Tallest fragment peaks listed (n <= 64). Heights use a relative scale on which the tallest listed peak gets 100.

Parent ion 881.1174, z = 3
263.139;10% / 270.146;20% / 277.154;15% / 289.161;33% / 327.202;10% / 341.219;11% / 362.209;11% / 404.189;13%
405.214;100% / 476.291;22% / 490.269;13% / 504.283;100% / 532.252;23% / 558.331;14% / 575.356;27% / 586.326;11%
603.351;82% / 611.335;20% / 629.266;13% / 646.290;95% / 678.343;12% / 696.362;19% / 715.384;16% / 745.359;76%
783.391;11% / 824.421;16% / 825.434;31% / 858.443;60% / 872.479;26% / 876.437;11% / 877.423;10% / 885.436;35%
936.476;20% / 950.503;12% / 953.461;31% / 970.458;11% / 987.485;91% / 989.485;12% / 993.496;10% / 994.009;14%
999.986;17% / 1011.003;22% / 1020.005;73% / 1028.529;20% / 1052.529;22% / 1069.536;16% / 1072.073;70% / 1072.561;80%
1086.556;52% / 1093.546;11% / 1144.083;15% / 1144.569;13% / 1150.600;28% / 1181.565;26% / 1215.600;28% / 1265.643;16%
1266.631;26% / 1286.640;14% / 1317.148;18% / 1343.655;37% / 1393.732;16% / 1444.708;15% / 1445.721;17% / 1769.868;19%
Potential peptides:
* YLQVVPATPDLTGAEVELVNQDNR	0.99
Modifications: none; Molecular formula: C115H185N31O40; Theoretical neutral mass: 2640.3395 Da; Error: -3.5 ppm; Intensity explained: 63%; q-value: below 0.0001; Protein's organism: Myxococcus xanthus; Residues the ladder does not order: Y1-L2, P6-T8, P9-L11, N23-R24
What each peak is: 270.146 (int(PAT)), 277.154 (b2+), 289.161 (y2+), 327.202 (int(QVV)), 341.219 (int(LQV)), 404.189 (y3+), 405.214 (b3+), 476.291 (a4+), 504.283 (b4+), 532.252 (y4+), 575.356 (a5+), 586.326 (b5-NH3+), 603.351 (b5+), 629.266 (y5-NH3+), 646.290 (y5+), 745.359 (y6+), 858.443 (y7+), 876.437 (y16-H2O++), 885.436 (y16++), 970.458 (y8-NH3+), 987.485 (y8+), 1011.003 (y19-H2O++), 1020.005 (y19++), 1069.536 (y20++), 1086.556 (y9+), 1215.600 (y10+), 1286.640 (y11+), 1343.655 (y12+), 1444.708 (y13+), 1445.721 (y13+ iso1), 1769.868 (y16+)

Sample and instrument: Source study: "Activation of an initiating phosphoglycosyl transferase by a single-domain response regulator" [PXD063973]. Sample source (organism): Myxococcus xanthus DK 1622. Recorded for this sample: strain: DK1622 background; material: cells. Proteolytic enzyme: trypsin. How were the spectra acquired? On Orbitrap Exploris 480, using HCD.